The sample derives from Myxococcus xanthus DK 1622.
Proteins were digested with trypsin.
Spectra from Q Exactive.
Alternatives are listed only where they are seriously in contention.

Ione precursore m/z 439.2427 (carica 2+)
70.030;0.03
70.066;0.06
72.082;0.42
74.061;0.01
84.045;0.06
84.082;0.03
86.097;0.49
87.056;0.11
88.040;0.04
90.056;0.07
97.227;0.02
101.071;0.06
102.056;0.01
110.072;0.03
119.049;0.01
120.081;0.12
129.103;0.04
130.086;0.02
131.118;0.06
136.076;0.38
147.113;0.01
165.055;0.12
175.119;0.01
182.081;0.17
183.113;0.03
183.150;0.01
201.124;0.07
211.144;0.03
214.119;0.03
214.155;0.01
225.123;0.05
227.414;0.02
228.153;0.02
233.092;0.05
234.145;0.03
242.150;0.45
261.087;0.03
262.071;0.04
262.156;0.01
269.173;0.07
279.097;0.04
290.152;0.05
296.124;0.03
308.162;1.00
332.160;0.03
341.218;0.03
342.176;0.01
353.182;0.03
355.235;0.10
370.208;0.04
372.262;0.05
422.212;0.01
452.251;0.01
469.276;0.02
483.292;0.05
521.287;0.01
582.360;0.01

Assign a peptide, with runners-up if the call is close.
IQLQVNY (prob. 0.99)

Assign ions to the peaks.
72.082 [imm V], 84.045 [imm Q-17], 86.097 [imm L/I], 87.056 [imm N], 101.071 [imm Q], 136.076 [imm Y], 182.081 [y1], 214.119 [internal VN], 214.155 [a2], 225.123 [b2-17], 242.150 [b2], 279.097 [y2-17], 296.124 [y2], 341.218 [internal LQV], 342.176 [internal QVN], 355.235 [b3], 370.208 [internal QLQ], 469.276 [internal QLQV], 483.292 [b4], 582.360 [b5]